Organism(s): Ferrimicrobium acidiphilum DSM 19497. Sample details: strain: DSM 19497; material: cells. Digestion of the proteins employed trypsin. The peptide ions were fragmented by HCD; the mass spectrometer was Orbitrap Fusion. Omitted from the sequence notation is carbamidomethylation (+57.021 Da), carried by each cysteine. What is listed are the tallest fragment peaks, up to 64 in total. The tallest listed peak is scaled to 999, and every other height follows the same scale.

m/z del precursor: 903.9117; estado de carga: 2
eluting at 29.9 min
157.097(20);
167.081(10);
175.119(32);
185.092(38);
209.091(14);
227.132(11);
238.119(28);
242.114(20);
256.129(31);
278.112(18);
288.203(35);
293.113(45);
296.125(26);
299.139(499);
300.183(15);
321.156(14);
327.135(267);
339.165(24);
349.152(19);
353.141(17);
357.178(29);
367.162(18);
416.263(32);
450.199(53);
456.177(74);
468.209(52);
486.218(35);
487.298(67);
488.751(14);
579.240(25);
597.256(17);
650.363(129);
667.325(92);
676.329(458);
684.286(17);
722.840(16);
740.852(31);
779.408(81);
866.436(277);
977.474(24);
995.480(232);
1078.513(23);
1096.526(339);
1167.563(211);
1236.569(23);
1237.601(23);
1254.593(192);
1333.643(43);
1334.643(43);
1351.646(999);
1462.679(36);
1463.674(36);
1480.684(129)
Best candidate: YYEPSATESEYAQLR, confident
Mods: none; Error: -1.1 ppm; Intensity explained: 91%; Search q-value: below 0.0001; Protein match: Pseudomonalisin (pcp4, A0A0D8FTV2); Residues: 28-42; Species: Ferrimicrobium acidiphilum; Observed mass: 1805.809 Da; Termini: one end was not made by the enzyme
Marked peaks: y1 at 175.119, y2 at 288.203, y3 at 416.263, y4 at 487.298, y5 at 650.363, y6 at 779.408, y7 at 866.436, y8 at 995.480, y9 at 1096.526, y10 at 1167.563, y11 at 1254.593, y12 at 1351.646, y12²⁺ at 676.329, y13 at 1480.684, y13²⁺ at 740.852, b2 at 327.135, b3 at 456.177, y8-H2O at 977.474, y9-H2O at 1078.513, y12-H2O at 1333.643, y12-H2O²⁺ at 667.325, y13-H2O at 1462.679, y13-NH3 at 1463.674, a2 at 299.139, PS-CO internal at 157.097, PS-H2O internal at 167.081, PS internal at 185.092, PSA-H2O internal at 238.119, PSA internal at 256.129, YE internal at 293.113, PSAT internal at 357.178, PSATE internal at 486.218, y12-H2O isotope at 1334.643